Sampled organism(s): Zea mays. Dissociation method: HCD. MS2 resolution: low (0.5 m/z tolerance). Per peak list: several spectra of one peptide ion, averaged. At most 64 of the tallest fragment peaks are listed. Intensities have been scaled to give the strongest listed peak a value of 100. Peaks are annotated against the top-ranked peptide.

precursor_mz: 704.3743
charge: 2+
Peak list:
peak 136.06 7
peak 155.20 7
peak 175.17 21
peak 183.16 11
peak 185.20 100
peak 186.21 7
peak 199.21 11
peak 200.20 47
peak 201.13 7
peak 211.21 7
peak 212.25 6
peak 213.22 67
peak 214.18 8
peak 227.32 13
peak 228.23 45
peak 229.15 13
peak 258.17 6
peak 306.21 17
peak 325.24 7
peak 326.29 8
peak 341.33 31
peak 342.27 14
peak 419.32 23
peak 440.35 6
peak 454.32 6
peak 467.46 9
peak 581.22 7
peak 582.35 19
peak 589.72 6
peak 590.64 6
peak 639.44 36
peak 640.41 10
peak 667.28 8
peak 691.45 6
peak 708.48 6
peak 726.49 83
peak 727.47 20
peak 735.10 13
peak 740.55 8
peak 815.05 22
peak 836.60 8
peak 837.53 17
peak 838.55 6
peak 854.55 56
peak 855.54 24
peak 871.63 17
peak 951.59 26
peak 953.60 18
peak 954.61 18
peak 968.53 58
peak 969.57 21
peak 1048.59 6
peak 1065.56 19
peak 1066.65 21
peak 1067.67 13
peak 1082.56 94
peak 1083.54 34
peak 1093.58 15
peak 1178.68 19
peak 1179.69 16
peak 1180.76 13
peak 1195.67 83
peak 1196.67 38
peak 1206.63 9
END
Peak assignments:
* 136.06 = immonium Y
* 175.17 = y1
* 185.20 = a2
* 213.22 = b2
* 306.21 = y2
* 326.29 = b3
* 419.32 = y3
* 440.35 = b4
* 582.35 = y4
* 639.44 = y5
* 640.41 = y5 iso1
* 708.48 = y6-H2O
* 726.49 = y6
* 727.47 = y6 iso1
* 837.53 = y7-NH3
* 838.55 = y7-NH3 iso1
* 854.55 = y7
* 855.54 = y7 iso1
* 951.59 = y8-NH3
* 968.53 = y8
* 969.57 = y8 iso1
* 1065.56 = y9-NH3
* 1082.56 = y9
* 1083.54 = y9 iso1
* 1178.68 = y10-NH3
* 1179.69 = y10-NH3 iso1
* 1195.67 = y10
* 1196.67 = y10 iso1
What it could be:
- VILNNQSGYLMR (99%)
PTMs: none | Bond coverage: 10 of 11 | Residues whose order the peaks leave open: V1-I2